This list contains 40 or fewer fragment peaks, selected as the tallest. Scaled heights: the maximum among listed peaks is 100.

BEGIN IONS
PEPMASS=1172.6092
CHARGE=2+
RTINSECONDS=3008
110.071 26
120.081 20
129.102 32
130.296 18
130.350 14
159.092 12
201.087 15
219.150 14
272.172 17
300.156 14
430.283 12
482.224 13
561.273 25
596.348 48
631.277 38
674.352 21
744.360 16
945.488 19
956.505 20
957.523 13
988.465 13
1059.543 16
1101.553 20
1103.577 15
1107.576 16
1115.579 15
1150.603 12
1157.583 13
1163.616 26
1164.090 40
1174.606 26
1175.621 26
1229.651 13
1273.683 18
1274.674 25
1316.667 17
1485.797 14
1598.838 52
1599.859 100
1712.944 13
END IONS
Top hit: EAVFPWGRFPGIDVVLGPEMK
Chance of being right: 60%
Competing matches: none in contention
Fragment assignments: immonium F 120.081, y1-H2O 129.102, immonium W 159.092, b2 201.087, b3 300.156, y5 561.273, y6 674.352, prec-H2O 2+ 1163.616, prec-NH3 2+ 1164.090
Further peaks fit a co-eluting peptide: GGLLDGVEEFVKIQADEDGVVR, 2+, precursor 1173.11. Ions: y9 988.465, y10 1101.553, y11 1229.651, b14 1485.797

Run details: Derived from Akkermansia muciniphila ATCC BAA-835. The sample: strain: MucT (ATCC BAA-835); material: cells; medium: basal medium; treatment: vehicle control; time: 12 h. The digesting enzyme was trypsin. Fragmentation by HCD; spectra measured on Orbitrap Exploris 480.